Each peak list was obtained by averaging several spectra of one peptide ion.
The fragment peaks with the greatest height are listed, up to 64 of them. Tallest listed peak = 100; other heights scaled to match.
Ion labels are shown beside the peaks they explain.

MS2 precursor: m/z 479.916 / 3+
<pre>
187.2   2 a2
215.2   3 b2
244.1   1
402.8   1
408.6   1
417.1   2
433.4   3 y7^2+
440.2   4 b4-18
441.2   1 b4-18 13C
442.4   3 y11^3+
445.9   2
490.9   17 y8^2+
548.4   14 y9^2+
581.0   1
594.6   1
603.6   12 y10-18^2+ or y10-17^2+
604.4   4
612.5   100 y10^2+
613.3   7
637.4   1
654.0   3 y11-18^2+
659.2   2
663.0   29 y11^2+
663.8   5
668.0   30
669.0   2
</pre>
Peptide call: LTQDDRNTYALK
Est. probability: 90%
PTMs: none | Chemical formula: C61H100N18O22 | Calculated mass: 1436.7260 Da | Intensity explained: 76% | From protein: Bifunctional purine biosynthesis protein ade10 (ade10, O74928) | Location: 159-170 | Taxon: Schizosaccharomyces pombe | Order taken from the database: R6-K12

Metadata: Derived from Schizosaccharomyces pombe. The fragments were produced by CID. Fragments were measured at unit resolution, so match them within 0.5 m/z.